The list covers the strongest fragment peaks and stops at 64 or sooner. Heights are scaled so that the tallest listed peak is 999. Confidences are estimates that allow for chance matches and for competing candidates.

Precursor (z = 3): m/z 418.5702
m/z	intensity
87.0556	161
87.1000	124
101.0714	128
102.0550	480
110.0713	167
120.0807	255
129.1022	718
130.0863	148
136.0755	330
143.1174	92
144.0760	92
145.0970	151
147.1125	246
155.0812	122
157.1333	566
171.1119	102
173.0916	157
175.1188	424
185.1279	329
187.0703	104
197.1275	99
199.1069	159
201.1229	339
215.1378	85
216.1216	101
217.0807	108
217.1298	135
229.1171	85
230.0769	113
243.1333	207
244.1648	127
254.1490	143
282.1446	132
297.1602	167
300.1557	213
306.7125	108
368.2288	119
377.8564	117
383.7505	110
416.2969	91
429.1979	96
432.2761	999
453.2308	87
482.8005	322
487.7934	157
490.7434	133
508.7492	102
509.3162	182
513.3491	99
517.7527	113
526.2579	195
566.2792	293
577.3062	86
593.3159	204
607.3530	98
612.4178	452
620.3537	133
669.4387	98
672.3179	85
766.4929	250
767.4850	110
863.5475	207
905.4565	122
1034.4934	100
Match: [Carbamidomethyl]-GGQDNIPVLKR (0.30); or something unlisted (0.70)
Identified fragments: 612.4178 -> y5 | 175.1188 -> y1 | 87.0556 -> a1 | 101.0714 -> Imm-Q | 306.7125 -> y5(2+) | 144.0760 -> a2 | 416.2969 -> y3

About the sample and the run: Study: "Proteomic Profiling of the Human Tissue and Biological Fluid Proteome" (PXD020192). Species of origin: Homo sapiens. Conditions of this sample: material: frontal cortex; clinical group: normal. Digestion of the proteins employed trypsin. Instrument = Q Exactive HF; fragmentation = HCD.